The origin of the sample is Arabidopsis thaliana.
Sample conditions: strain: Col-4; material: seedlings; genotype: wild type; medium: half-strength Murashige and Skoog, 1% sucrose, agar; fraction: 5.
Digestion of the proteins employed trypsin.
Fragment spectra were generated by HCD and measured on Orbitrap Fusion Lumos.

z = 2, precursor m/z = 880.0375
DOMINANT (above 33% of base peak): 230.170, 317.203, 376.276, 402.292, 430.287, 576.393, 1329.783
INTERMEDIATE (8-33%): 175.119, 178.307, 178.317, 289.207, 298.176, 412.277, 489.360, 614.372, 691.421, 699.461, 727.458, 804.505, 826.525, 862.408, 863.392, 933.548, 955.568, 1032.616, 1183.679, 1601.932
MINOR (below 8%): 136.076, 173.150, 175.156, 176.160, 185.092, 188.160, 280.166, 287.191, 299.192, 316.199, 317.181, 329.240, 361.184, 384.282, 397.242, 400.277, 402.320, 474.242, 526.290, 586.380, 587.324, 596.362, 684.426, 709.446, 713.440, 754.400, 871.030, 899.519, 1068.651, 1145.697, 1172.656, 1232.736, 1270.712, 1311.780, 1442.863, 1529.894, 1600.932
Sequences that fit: {"[+229.1629]-SIPSIVELDSLK[+229.1629]": "confident"}
PTMs: a TMT 6/10/11-plex tag on the N-terminus and a TMT 6/10/11-plex tag on K12
Calculated mass: 1758.0544 Da
Matched intensity: 80%
Observed mass: 1758.060 Da
Order taken from the database: none
What each peak is:
y1 376.276
y2 489.360
y3 576.393
y4 691.421
y5 804.505
y6 933.548
y7 1032.616
y8 1145.697
y9 1232.736
y10 1329.783
y11 1442.863
b1 317.203
b2 430.287
b4 614.372
b5 727.458
b6 826.525
b7 955.568
b8 1068.651
b9 1183.679
b10 1270.712
y10-H2O 1311.780
b2-H2O 412.277
b4-H2O 596.362
b5-H2O 709.446
a1 289.207
a2 402.292
a4 586.380
a5 699.461
precursor-H2O++ 871.030
internal PS 185.092
internal IPS-H2O 280.166
internal IPS 298.176
internal PSIV 397.242
internal PSIVE 526.290
cleaved tag 230.170